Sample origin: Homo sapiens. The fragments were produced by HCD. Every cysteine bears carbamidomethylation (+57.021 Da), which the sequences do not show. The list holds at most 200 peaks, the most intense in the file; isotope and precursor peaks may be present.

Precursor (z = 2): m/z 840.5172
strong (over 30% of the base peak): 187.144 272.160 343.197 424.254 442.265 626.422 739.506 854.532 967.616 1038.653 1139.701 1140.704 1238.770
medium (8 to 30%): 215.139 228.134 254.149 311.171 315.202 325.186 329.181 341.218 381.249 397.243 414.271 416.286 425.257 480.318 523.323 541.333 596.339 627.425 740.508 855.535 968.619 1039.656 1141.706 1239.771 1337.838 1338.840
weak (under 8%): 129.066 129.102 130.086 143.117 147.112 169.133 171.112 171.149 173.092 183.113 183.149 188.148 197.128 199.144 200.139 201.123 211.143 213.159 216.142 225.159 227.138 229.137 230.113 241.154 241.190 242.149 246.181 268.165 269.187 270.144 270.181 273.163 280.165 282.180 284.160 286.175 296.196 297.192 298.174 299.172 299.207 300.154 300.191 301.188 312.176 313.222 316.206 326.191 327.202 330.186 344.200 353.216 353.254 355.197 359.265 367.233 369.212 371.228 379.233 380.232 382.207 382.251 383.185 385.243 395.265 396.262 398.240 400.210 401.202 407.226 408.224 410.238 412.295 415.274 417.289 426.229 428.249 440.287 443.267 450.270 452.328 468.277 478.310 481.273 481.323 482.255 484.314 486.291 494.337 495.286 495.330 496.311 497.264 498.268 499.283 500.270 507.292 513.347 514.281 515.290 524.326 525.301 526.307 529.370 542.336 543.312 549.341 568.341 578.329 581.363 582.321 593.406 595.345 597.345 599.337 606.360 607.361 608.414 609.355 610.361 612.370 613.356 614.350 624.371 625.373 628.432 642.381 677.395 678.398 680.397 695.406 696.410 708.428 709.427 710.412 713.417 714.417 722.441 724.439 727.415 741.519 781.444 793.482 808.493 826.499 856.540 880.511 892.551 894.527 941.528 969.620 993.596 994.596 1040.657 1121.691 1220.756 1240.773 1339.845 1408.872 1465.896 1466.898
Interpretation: TLGAVVTAIDIPLGLVK
Confidence: 99%
Also possible: none in contention
Modified residues: none
Chemical formula: C78H138N18O22
Calculated mass: 1679.0233 Da
Precursor error: -2.1 ppm
Backbone bonds with an ion: 15 of 16
From protein: Zinc finger FYVE domain-containing protein 1 (ZFYVE1, Q9HBF4)
Order not fixed by the main ion series: T1-L2
Fragment matches: [(129.066, "int. GA"), (129.102, "y1-H2O"), (130.086, "y1-NH3"), (143.117, "int. LG-CO"), (147.112, "y1"), (171.112, "int. LG"), (171.149, "int. VV-CO"), (173.092, "int. TA"), (183.113, "int. VT-H2O"), (183.149, "int. IP-CO"), (187.144, "a2"), (188.148, "a2 isotope"), (197.128, "b2-H2O"), (199.144, "int. VV"), (201.123, "int. VT"), (211.143, "int. IP"), (213.159, "int. LV"), (215.139, "b2"), (216.142, "b2 isotope"), (228.134, "int. GAV"), (229.137, "int. GAV isotope"), (242.149, "int. LGA"), (246.181, "y2"), (254.149, "b3-H2O"), (268.165, "int. PLG"), (270.181, "int. AVV"), (272.160, "b3"), (273.163, "b3 isotope"), (282.180, "int. VVT-H2O"), (286.175, "int. TAI"), (300.154, "int. AID"), (300.191, "int. VVT"), (315.202, "a4"), (316.206, "a4 isotope"), (325.186, "b4-H2O"), (326.191, "b4-H2O isotope"), (327.202, "int. GAVV"), (341.218, "int. LGAV"), (343.197, "b4"), (344.200, "b4 isotope"), (359.265, "y3"), (371.228, "int. AVVT"), (381.249, "int. IPLG"), (382.251, "int. IPLG isotope"), (385.243, "int. VTAI"), (401.202, "int. TAID"), (414.271, "a5"), (415.274, "a5 isotope"), (416.286, "y4"), (417.289, "y4 isotope"), (424.254, "b5-H2O"), (425.257, "b5-H2O isotope"), (442.265, "b5"), (443.267, "b5 isotope"), (480.318, "int. PLGLV"), (481.323, "int. PLGLV isotope"), (484.314, "y9^2"), (523.323, "b6-H2O"), (524.326, "b6-H2O isotope"), (529.370, "y5"), (541.333, "b6"), (542.336, "b6 isotope"), (624.371, "b7-H2O"), (625.373, "b7-H2O isotope"), (626.422, "y6"), (627.425, "y6 isotope"), (628.432, "y6 2nd isotope"), (642.381, "b7"), (695.406, "b8-H2O"), (696.410, "b8-H2O isotope"), (713.417, "b8"), (714.417, "b8 isotope"), (724.439, "y15-H2O^2"), (739.506, "y7"), (740.508, "y7 isotope"), (808.493, "b9-H2O"), (826.499, "b9"), (854.532, "y8"), (855.535, "y8 isotope"), (856.540, "y8 2nd isotope"), (941.528, "b10"), (967.616, "y9"), (968.619, "y9 isotope"), (969.620, "y9 2nd isotope"), (1038.653, "y10"), (1039.656, "y10 isotope"), (1040.657, "y10 2nd isotope"), (1121.691, "y11-H2O"), (1139.701, "y11"), (1140.704, "y11 isotope"), (1141.706, "y11 2nd isotope"), (1220.756, "y12-H2O"), (1238.770, "y12"), (1239.771, "y12 isotope"), (1240.773, "y12 2nd isotope"), (1337.838, "y13"), (1338.840, "y13 isotope"), (1339.845, "y13 2nd isotope"), (1408.872, "y14"), (1465.896, "y15"), (1466.898, "y15 isotope")]